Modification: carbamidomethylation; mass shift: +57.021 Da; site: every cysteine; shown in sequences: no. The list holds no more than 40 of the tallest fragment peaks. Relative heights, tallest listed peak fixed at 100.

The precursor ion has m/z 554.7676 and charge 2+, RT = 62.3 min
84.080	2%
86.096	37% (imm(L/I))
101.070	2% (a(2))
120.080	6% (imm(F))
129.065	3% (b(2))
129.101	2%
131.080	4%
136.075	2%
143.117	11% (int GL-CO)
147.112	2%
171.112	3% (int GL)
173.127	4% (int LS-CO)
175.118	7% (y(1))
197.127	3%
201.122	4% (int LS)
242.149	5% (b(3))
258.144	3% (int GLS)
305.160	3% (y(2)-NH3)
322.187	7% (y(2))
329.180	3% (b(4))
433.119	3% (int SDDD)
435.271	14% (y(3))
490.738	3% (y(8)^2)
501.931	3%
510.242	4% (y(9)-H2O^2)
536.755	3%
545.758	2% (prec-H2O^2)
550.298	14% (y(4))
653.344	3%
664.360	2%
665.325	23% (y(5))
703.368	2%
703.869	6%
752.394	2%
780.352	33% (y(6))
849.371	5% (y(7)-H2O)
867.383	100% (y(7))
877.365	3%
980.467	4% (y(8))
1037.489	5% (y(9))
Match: AGLSDDDIFR
Chance of being right: 0.99
Close rivals: none in contention
PTMs: none; Formula: C47H73N13O18; Calculated monoisotopic mass: 1107.5197 Da; Mass error: +0.9 ppm; Bonds covered: 9 of 9; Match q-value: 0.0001; Measured neutral mass: 1107.521 Da

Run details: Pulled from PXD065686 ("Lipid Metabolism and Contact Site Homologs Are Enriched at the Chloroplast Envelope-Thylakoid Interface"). The sample was prepared from Lathyrus oleraceus. The sample: material: chloroplast membrane fraction; extract: sucrose gradient membrane fraction, in-gel tryptic digest. Enzyme: trypsin. The instrument used was Orbitrap Eclipse.